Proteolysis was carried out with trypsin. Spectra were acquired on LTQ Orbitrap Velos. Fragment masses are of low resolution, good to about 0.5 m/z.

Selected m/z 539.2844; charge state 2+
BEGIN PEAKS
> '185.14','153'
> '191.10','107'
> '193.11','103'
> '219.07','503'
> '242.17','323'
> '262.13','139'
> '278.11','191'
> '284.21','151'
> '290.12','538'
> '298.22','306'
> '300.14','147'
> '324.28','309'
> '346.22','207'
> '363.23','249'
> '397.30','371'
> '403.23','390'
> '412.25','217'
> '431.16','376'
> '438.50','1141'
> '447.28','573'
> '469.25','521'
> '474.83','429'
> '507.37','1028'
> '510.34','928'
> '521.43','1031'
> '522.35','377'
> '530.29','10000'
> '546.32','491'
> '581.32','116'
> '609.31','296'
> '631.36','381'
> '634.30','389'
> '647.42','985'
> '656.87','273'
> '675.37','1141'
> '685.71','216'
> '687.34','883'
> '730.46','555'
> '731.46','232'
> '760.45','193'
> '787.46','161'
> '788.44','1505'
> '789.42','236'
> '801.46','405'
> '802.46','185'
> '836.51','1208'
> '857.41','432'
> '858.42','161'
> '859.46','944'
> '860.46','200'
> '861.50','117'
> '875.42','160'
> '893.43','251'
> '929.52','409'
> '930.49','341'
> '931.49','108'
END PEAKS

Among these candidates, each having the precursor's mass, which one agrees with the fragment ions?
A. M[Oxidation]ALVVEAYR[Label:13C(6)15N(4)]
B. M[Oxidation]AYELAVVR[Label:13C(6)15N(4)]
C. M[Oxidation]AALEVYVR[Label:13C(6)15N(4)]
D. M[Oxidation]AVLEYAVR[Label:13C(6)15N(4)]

C (M[Oxidation]AALEVYVR[Label:13C(6)15N(4)]). A count of matched b and y ions gives 10 for A, 6 for B, 13 for C and 10 for D.

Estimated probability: 99%
Peak labels:
185.14,y1
284.21,y2
447.28,y3
546.32,y4
675.37,y5
788.44,y6
859.46,y7
219.07,b2
290.12,b3
403.23,b4
631.36,b6
893.43,b8
875.42,b8-H2O
191.10,a2
262.13,a3
530.29,p-H2O^2+
789.42,y6 iso1
860.46,y7 iso1